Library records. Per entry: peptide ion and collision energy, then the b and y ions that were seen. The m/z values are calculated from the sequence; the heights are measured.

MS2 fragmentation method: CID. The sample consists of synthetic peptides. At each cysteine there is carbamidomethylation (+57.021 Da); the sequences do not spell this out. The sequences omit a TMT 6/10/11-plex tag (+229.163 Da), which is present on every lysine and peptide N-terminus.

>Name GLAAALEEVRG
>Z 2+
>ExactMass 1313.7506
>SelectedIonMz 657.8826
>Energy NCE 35
232.140; 2 y2 / 287.192; 16 b1 / 331.209; 80 y3 / 351.693; 5 y6^2+ / 400.276; 24 b2 /
458.248; 1 y9^2+ / 460.251; 29 y4 / 471.313; 26 b3 / 514.790; 5 y10^2+ / 542.350; 35 b4 /
589.294; 10 y5 / 613.387; 59 b5 / 620.367; 79 b10^2+ / 702.378; 12 y6 / 726.471; 42 b6 /
773.415; 18 y7 / 844.452; 24 y8 / 855.514; 59 b7 / 915.489; 32 y9 / 984.556; 100 b8 /
1028.573; 10 y10 / 1083.625; 8 b9

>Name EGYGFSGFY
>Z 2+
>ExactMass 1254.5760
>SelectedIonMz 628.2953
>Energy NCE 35
182.081; 3 y1 / 329.150; 100 y2 / 359.213; 3 b1 / 386.171; 4 y3 / 416.234; 4 b2 /
473.203; 10 y4 / 579.298; 10 b3 / 636.319; 2 b4 / 677.293; 6 y6 / 783.387; 17 b5 /
870.419; 8 b6 / 927.441; 41 b7 / 1074.509; 18 b8

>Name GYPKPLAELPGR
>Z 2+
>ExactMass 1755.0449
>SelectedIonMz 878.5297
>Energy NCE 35
287.192; 11 b1 / 329.193; 17 y3 / 426.751; 2 y8^2+ / 442.277; 75 y4 / 450.255; 27 b2 /
557.855; 17 b6^2+ / 571.320; 8 y5 / 593.373; 8 b7^2+ / 642.357; 13 y6 / 653.906; 89 y10^2+ /
657.895; 57 b8^2+ / 714.437; 33 b9^2+ / 735.438; 36 y11^2+ / 755.441; 3 y7 / 762.963; 5 b10^2+ /
791.474; 12 b11^2+ / 852.494; 52 y8 / 904.566; 40 b4 / 1001.618; 1 b5 / 1114.703; 12 b6 /
1185.740; 16 b7 / 1209.752; 4 y9 / 1306.804; 100 y10 / 1314.782; 91 b8 / 1427.866; 37 b9 /
1469.868; 7 y11 / 1581.940; 20 b11

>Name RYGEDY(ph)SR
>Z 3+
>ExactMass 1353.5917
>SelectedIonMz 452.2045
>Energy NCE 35
175.119; 3 y1 / 193.639; 2 b1^2+ / 262.151; 3 y2 / 303.682; 4 b3^2+ / 368.203; 8 b4^2+ /
375.129; 1 y5^2+ / 386.271; 2 b1 / 425.716; 100 b5^2+ / 505.181; 14 y3 / 547.231; 8 b6^2+ /
590.747; 11 b7^2+ / 620.208; 9 y4 / 806.272; 1 y6

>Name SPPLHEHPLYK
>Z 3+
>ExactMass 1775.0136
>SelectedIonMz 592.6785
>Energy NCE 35
317.202; 7 b1 / 375.242; 7 y4^2+ / 376.276; 9 y1 / 381.229; 13 b5^2+ / 443.771; 5 y5^2+ /
445.750; 23 b6^2+ / 508.292; 3 y6^2+ / 514.280; 83 b7^2+ / 539.339; 20 y2 / 562.806; 6 b8^2+ /
576.822; 4 y7^2+ / 619.348; 8 b9^2+ / 624.392; 13 b4 / 652.423; 11 y3 / 700.880; 4 b10^2+ /
730.417; 12 y10^2+ / 749.476; 100 y4 / 761.451; 13 b5 / 886.535; 4 y5 / 890.493; 24 b6 /
1027.552; 8 b7

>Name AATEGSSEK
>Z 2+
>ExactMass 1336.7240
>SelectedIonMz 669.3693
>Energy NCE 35
301.207; 41 b1 / 372.244; 30 b2 / 376.276; 66 y1 / 433.227; 4 y6^2+ / 473.292; 25 b3 /
505.318; 10 y2 / 519.269; 1 y8^2+ / 592.350; 28 y3 / 602.335; 65 b4 / 659.356; 53 b5 /
679.382; 14 y4 / 736.404; 100 y5 / 746.388; 12 b6 / 833.420; 16 b7 / 865.446; 35 y6 /
962.463; 36 b8 / 966.494; 57 y7 / 1037.531; 58 y8

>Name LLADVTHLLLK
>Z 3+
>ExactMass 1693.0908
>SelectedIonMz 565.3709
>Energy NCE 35
343.254; 1 b1 / 376.276; 36 y1 / 426.797; 20 y5^2+ / 456.338; 2 b2 / 477.321; 6 y6^2+ /
489.360; 60 y2 / 490.292; 81 b7^2+ / 527.375; 13 b3 / 546.834; 70 b8^2+ / 584.369; 1 y8^2+ /
602.444; 83 y3 / 603.376; 100 b9^2+ / 642.402; 17 b4 / 659.918; 20 b10^2+ / 676.429; 1 y10^2+ /
715.528; 31 y4 / 741.471; 5 b5 / 842.518; 22 b6 / 852.587; 1 y5 / 979.577; 2 b7

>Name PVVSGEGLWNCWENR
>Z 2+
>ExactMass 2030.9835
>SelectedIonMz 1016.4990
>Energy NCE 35
289.162; 4 y2 / 327.223; 4 b1 / 418.204; 4 y3 / 426.291; 58 b2 / 525.360; 61 b3 /
604.284; 11 y4 / 612.392; 51 b4 / 617.775; 1 y9^2+ / 669.413; 19 b5 / 682.296; 1 y10^2+ /
754.323; 5 y12^2+ / 764.314; 15 y5 / 798.456; 73 b6 / 853.391; 13 y14^2+ / 855.477; 44 b7 /
878.357; 32 y6 / 968.561; 74 b8 / 1064.437; 46 y7 / 1154.641; 31 b9 / 1177.521; 12 y8 /
1234.542; 100 y9 / 1268.684; 30 b10 / 1363.585; 17 y10 / 1420.606; 49 y11 / 1428.714; 12 b11 /
1507.638; 96 y12 / 1606.707; 50 y13 / 1614.794; 7 b12 / 1705.775; 9 y14 / 1743.836; 22 b13 /
1857.879; 23 b14

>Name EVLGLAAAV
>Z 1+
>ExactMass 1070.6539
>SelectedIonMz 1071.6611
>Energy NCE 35
331.198; 7 y4 / 359.213; 15 b1 / 444.282; 1 y5 / 458.281; 31 b2 / 501.303; 1 y6 /
571.365; 38 b3 / 614.387; 2 y7 / 628.387; 53 b4 / 713.456; 20 y8 / 741.471; 74 b5 /
812.508; 91 b6 / 883.545; 100 b7 / 954.582; 52 b8

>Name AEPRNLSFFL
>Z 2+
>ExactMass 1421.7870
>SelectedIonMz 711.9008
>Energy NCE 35
279.170; 6 y2 / 301.207; 15 b1 / 399.227; 7 b5^2+ / 426.239; 1 y3 / 430.250; 73 b2 /
448.753; 1 y7^2+ / 455.769; 2 b6^2+ / 497.279; 1 y8^2+ / 499.285; 12 b7^2+ / 513.271; 2 y4 /
527.303; 2 b3 / 561.801; 5 y9^2+ / 572.819; 41 b8^2+ / 626.355; 2 y5 / 646.353; 61 b9^2+ /
683.404; 21 b4 / 797.447; 1 b5 / 910.531; 3 b6 / 993.552; 100 y8 / 997.563; 5 b7 /
1122.594; 6 y9 / 1144.631; 12 b8 / 1291.700; 2 b9

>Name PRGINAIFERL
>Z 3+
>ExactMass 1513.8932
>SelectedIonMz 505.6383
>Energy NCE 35
242.166; 9 b2^2+ / 270.676; 9 b3^2+ / 288.203; 27 y2 / 384.240; 18 b5^2+ / 417.246; 9 y3 /
419.758; 36 b6^2+ / 476.301; 55 b7^2+ / 488.285; 18 y8^2+ / 549.835; 36 b8^2+ / 564.314; 64 y4 /
614.356; 100 b9^2+ / 677.398; 27 y5 / 748.435; 9 y6